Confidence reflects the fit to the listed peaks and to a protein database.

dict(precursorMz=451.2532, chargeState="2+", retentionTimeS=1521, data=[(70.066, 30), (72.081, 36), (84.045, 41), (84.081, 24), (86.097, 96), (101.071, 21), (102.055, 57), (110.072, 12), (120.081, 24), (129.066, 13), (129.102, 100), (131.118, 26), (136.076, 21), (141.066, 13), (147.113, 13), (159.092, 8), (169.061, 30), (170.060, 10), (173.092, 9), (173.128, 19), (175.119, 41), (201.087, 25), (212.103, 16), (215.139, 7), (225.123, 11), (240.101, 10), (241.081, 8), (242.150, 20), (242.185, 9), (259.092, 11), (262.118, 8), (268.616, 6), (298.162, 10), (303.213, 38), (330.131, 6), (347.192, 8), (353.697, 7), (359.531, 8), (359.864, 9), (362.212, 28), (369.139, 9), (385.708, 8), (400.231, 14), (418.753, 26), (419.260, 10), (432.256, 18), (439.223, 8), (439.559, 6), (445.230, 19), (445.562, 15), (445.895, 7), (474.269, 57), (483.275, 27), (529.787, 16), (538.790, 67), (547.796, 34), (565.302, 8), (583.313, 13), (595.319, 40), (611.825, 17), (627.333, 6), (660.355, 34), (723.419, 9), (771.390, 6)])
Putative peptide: LQALEAEK
Assignment confidence: highly likely
Molecular formula: C39H68N10O14; Mass error: +0.2 ppm; Bonds covered: 3 of 7; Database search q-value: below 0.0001; Protein match: Uncharacterized protein (A0A7M6UDT2); Location: 427-434; Organism: Nasonia vitripennis; Order taken from the database: L1-Q2, A3-E5, A6-E7
Marked peaks: E-H2O immonium (84.045), K-NH3 immonium (84.081), L/I immonium (86.097), Q immonium (101.071), E immonium (102.055), y1-H2O (129.102), y1 (147.113), b2-NH3 (225.123), b2 (242.150), y3 (347.192), y7-H2O++ (385.708), y6 (660.355), y7-NH3 (771.390)

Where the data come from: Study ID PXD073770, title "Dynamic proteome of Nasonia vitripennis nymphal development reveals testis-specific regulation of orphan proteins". The sample was prepared from Nasonia vitripennis. The digest was prepared with trypsin. Instrument of acquisition: Q Exactive HF.